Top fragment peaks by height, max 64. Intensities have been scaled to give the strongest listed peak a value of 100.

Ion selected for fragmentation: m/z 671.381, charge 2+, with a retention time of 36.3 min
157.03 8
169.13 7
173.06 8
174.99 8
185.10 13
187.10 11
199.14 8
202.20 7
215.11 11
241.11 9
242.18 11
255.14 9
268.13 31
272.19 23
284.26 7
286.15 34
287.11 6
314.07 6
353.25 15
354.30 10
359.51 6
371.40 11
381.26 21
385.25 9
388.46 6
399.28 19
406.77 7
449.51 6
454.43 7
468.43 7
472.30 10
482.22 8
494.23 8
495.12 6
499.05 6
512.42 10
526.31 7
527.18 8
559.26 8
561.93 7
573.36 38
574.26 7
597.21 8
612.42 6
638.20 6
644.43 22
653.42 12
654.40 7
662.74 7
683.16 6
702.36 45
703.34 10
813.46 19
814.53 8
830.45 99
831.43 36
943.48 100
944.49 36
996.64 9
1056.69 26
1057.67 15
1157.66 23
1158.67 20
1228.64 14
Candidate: IATLIQEGMLPR
Certainty: 0.99
Other contenders: n/a
PTMs: none | Molecular formula: C59H104N16O17S | Intensity explained: 71% | Bond coverage: 10 of 11 | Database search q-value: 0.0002 | Neutral mass: 1340.747 Da
Ions assigned:
- y1, 174.99
- b2, 185.10
- y2-NH3, 255.14
- b3-H2O, 268.13
- y2, 272.19
- b3, 286.15
- b4-H2O, 381.26
- y3, 385.25
- b4, 399.28
- y7-H2O++, 406.77
- y8++, 472.30
- b5-H2O, 494.23
- b5, 512.42
- y5, 573.36
- y5 M+1, 574.26
- a6, 612.42
- y6, 702.36
- y6 M+1, 703.34
- y7-NH3, 813.46
- y7-NH3 M+1, 814.53
- y7, 830.45
- y7 M+1, 831.43
- y8, 943.48
- y8 M+1, 944.49
- y9, 1056.69
- y9 M+1, 1057.67
- y10, 1157.66
- y10 M+1, 1158.67
- y11, 1228.64

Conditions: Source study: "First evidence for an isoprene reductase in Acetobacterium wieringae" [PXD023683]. The sample: organism: enrichment culture (Acetobacterium wieringae and Comamonas sp.); material: cells; medium: H2/bicarbonate minimal medium; treatment: no isoprene; time: 10 days. Proteins were subjected to digestion with trypsin. Acquisition details: instrument Orbitrap Fusion Lumos, fragmentation HCD. Fragment m/z values are accurate only to about 0.5.